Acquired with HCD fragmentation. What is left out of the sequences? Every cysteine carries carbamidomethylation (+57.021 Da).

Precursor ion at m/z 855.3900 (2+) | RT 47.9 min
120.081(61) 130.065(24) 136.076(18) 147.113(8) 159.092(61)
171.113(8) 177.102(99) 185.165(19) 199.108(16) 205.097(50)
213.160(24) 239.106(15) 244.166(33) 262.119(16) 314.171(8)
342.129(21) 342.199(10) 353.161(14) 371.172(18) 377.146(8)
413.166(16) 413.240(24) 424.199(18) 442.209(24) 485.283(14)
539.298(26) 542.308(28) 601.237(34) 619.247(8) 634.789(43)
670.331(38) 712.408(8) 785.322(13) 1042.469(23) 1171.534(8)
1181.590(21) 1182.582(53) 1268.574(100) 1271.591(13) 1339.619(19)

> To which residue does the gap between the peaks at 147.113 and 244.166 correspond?
The difference is 97.053, which corresponds to proline (P), residue mass 97.053.

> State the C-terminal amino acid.
K, lysine.

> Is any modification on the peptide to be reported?
No, there is none to report.

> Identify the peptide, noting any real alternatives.
PSWAPEDAWMGTHPK (99%)

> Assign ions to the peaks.
147.113: y1, 159.092: imm W, 244.166: y2, 342.129: internal PED, 353.161: b3-H2O, 371.172: b3, 413.166: internal APED, 424.199: b4-H2O, 442.209: b4, 539.298: y5, 634.789: y11²⁺, 670.331: y6, 1042.469: y9, 1171.534: y10, 1268.574: y11, 1339.619: y12

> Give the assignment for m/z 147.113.
For m/z 147.113, the assignment is y1: the last residue (K), charge 1+.

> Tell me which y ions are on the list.
y1, y2, y5, y6, y9, y10, y11 and y12.